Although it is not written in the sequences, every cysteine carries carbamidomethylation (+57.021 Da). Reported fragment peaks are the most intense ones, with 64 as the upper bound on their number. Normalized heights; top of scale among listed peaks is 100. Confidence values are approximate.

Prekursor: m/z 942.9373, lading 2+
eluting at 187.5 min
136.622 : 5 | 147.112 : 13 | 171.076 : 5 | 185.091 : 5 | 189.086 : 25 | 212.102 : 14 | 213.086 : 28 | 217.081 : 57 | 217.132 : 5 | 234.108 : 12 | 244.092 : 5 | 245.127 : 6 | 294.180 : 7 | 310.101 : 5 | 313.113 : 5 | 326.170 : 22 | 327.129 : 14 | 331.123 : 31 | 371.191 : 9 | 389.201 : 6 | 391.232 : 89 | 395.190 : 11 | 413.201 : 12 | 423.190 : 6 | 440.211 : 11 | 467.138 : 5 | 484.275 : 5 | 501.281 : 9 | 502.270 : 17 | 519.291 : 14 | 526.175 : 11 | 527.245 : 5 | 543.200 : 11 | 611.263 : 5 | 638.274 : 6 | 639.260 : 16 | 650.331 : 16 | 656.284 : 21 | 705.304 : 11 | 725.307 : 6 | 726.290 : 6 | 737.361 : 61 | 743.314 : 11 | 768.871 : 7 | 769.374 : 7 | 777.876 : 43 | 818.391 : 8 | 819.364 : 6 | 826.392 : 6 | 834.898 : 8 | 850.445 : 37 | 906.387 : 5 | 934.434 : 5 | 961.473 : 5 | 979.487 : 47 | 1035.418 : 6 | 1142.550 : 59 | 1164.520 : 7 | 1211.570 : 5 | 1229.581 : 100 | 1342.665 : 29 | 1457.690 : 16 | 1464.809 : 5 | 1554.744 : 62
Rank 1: SENPDLSYEISMQPFK
Match confidence: very strong
Mods: none; Share of listed intensity explained: 88%; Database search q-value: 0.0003; Measured neutral mass: 1883.860 Da; Stretches of unproven order: S1-E2
What each peak is:
mz,ion
147.11,y1
185.09,PD-CO internal
189.09,a2
212.10,NP internal
213.09,PD internal
217.08,b2
217.13,PF-CO internal
244.09,EN internal
245.13,PF internal
294.18,y2
313.11,b3-H2O
326.17,PDL internal
327.13,NPD internal
331.12,b3
391.23,y3
413.20,PDLS internal
440.21,NPDL internal
501.28,y4-H2O
519.29,y4
526.18,b5-NH3
543.20,b5
638.27,b6-H2O
639.26,b6-NH3
650.33,y5
656.28,b6
705.30,PDLSYE internal
725.31,b7-H2O
726.29,b7-NH3
737.36,y6
743.31,b7
768.87,y13-H2O 2+
769.37,y13-H2O 2+ M+1
777.88,y13 2+
834.90,y14 2+
850.45,y7
906.39,b8
961.47,y8-H2O
979.49,y8
1035.42,b9
1142.55,y9
1211.57,y10-H2O
1229.58,y10
1342.67,y11
1457.69,y12
1554.74,y13

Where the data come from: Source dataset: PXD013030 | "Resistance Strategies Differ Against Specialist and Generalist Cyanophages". Protease for the digest: trypsin. Peptides were fragmented with HCD and the spectra were recorded on Q Exactive.